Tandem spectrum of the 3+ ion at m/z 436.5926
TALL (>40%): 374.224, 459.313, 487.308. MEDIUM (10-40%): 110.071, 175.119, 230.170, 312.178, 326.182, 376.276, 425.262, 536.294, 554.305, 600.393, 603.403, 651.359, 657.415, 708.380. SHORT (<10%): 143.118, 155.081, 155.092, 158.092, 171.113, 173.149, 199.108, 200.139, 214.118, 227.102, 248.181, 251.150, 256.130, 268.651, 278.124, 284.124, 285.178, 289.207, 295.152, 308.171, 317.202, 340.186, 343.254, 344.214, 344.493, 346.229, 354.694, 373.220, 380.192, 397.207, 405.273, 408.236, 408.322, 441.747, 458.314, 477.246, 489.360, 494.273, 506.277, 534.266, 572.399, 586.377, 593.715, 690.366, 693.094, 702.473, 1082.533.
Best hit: [TMT6plex]-SGLLGPELHR, confident
PTMs: a TMT 6/10/11-plex tag on the N-terminus
Calculated monoisotopic mass: 1306.7560 Da
Mass error: -0.0 ppm
Share of listed intensity explained: 85%
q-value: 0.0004
Marked peaks:
y1	175.119
y2	312.178
y3	425.262
y4	554.305
y5	651.359
y5++	326.182
y6	708.380
y6++	354.694
b1	317.202
b2	374.224
b3	487.308
b4	600.393
b5	657.415
y1-NH3	158.092
y2-NH3	295.152
y3-NH3	408.236
y4-H2O	536.294
y4-H2O++	268.651
y6-H2O	690.366
a1	289.207
a2	346.229
a3	459.313
a4	572.399
int(GL-CO)	143.118
int(GP)	155.081
int(GL)	171.113
int(PE-CO)	199.108
int(PE)	227.102
int(LH)	251.150
int(GPE)	284.124
int(PEL)	340.186
int(ELH)	380.192
int(LGPE)	397.207
int(PELH)	477.246
imm(H)	110.071
tag ion	230.170

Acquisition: This sample is of Canis lupus familiaris origin. Experimental condition: strain: MDCK-II. The protease used was trypsin. Data were collected on Orbitrap Fusion Lumos.